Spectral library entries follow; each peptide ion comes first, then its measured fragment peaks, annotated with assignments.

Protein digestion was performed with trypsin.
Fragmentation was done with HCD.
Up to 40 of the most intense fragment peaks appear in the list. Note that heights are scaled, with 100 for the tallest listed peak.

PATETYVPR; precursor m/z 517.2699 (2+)
72.0814 → 49 V immonium
74.0607 → 24 T immonium
84.0449 → 66 E-H2O immonium
84.0813 → 84
86.0969 → 100
87.0558 → 16
101.0712 → 21
102.0553 → 57 E immonium
110.0715 → 47
112.0871 → 20 R-NH3 immonium
115.0868 → 14
120.0809 → 40
127.0867 → 16
129.0659 → 13
129.1023 → 79
130.0863 → 22
136.0757 → 49 Y immonium
141.1022 → 74 a2
147.1127 → 20
158.0921 → 15 y1-NH3
159.1126 → 9
169.0970 → 46 b2
175.1191 → 44 y1
187.1440 → 28
212.1027 → 11
213.0872 → 11
215.1387 → 15
230.1135 → 10
231.0966 → 11
232.1403 → 16
251.1019 → 21
255.1446 → 23 y2-NH3
270.1449 → 10 b3
272.1716 → 22 y2
534.3024 → 11 y4
635.3511 → 21 y5
669.4028 → 10
764.3929 → 12 y6
865.4414 → 23 y7
936.4782 → 20 y8
Confidence: secure, 99%